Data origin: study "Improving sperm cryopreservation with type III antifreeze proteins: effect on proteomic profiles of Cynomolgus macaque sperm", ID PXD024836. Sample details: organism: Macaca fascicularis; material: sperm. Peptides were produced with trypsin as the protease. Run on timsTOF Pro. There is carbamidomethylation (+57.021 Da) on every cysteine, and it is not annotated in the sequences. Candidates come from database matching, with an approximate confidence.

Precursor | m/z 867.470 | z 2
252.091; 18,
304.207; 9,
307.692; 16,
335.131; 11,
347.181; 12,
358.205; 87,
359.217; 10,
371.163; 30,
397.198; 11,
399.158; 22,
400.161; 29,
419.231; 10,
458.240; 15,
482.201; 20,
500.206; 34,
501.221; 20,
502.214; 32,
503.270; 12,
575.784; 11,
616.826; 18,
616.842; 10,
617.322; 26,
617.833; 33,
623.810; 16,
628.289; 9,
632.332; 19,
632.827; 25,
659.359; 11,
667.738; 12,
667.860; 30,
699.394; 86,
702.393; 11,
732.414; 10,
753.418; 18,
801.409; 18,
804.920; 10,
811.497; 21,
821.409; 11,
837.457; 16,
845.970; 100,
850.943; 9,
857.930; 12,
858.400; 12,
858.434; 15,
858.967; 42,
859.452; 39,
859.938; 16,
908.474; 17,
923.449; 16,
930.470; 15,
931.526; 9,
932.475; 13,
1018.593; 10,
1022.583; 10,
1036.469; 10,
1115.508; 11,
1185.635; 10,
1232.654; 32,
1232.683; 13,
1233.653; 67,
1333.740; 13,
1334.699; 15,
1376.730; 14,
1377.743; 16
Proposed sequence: unassigned